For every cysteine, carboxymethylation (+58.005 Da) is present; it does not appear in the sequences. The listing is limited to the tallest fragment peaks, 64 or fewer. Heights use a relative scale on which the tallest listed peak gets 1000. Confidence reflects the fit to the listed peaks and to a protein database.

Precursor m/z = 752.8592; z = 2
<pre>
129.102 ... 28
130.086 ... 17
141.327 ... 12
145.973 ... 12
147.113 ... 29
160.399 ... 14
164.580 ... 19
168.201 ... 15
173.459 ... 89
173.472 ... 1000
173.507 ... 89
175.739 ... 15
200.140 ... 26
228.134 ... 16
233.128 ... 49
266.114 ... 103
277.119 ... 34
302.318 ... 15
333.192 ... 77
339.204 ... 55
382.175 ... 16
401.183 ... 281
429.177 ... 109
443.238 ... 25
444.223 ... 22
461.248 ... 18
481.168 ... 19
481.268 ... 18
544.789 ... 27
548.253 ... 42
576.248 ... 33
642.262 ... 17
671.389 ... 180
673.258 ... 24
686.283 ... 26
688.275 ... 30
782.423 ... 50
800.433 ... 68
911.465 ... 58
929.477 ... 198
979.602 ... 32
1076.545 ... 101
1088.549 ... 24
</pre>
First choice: [-17.0265]-QGPYFEEPLQWK
Est. probability: 0.99
PTMs: cyclisation to pyroglutamate on the N-terminus; Calculated mass: 1503.7034 Da; Error: +0.3 ppm; Backbone bonds with an ion: 8 of 11; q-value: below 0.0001; Protein: Myomesin-3 (MYOM3, A0A4X1VZ22)
Ions assigned: 129.102 (y1-H2O); 130.086 (y1-NH3); 147.113 (y1); 266.114 (b3); 333.192 (y2); 339.204 (PLQ internal); 401.183 (a4); 429.177 (b4); 443.238 (y3-H2O); 444.223 (y3-NH3); 461.248 (y3); 548.253 (a5); 576.248 (b5); 671.389 (y5); 782.423 (y6-H2O); 800.433 (y6); 911.465 (y7-H2O); 929.477 (y7); 1076.545 (y8)

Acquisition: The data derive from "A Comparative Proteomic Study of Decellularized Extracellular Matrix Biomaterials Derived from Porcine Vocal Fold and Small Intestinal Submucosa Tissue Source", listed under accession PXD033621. Sampled organism(s): Sus scrofa. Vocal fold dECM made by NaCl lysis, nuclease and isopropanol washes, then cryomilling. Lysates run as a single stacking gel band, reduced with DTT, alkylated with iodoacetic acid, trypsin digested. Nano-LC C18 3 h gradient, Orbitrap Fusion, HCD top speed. Experimental condition: material: vocal fold; treatment: decellularized. Proteolysis was carried out with trypsin. MS instrument: Orbitrap Fusion.